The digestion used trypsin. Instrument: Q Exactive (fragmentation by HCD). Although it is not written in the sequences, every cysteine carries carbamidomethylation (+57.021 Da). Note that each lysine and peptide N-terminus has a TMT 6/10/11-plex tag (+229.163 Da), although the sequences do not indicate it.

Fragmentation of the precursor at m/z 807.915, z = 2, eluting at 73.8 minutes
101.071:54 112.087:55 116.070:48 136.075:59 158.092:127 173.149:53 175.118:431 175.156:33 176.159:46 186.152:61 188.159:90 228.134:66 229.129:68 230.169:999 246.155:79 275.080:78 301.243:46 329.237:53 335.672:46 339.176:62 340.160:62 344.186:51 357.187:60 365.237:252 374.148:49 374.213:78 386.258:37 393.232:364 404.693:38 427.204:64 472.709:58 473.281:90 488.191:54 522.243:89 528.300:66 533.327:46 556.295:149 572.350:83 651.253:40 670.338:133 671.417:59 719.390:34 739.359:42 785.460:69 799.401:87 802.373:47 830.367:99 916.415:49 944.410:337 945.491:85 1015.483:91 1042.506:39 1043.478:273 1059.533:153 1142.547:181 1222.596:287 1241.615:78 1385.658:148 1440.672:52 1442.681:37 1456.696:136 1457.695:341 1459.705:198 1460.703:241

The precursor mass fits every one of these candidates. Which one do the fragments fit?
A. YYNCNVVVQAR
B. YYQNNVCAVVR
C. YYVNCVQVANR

A, namely YYNCNVVVQAR. Count the b and y ions that match: 18 for A, 5 for B and 5 for C.

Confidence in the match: very high
Matched peaks: y1 +R 175.12 | y2 +A 246.16 | y3 +Q 374.21 | y4 +V 473.28 | y5 +V 572.35 | y6 +V 671.42 | y7 +N 785.46 | y8 +C 945.49 | y9 +N 1059.53 | y10 +Y 1222.60 | b1 +Y 393.23 | b2 +Y 556.30 | b3 +N 670.34 | b4 +C 830.37 | b5 +N 944.41 | b6 +V 1043.48 | b7 +V 1142.55 | b8 +V 1241.62 | y1-NH3 158.09 | y2-NH3 229.13 | y3-NH3 357.19 | y9-NH3 1042.51 | a1 365.24 | a2 528.30 | a4 802.37 | a5 916.42 | a6 1015.48 | p-NH3^2+ 799.40 | int(VQ) 228.13 | int(NC) 275.08 | int(CNV) 374.15 | int(NCNV) 488.19 | immonium Q 101.07 | immonium R-NH3 112.09 | immonium Y 136.08 | cleaved tag 230.17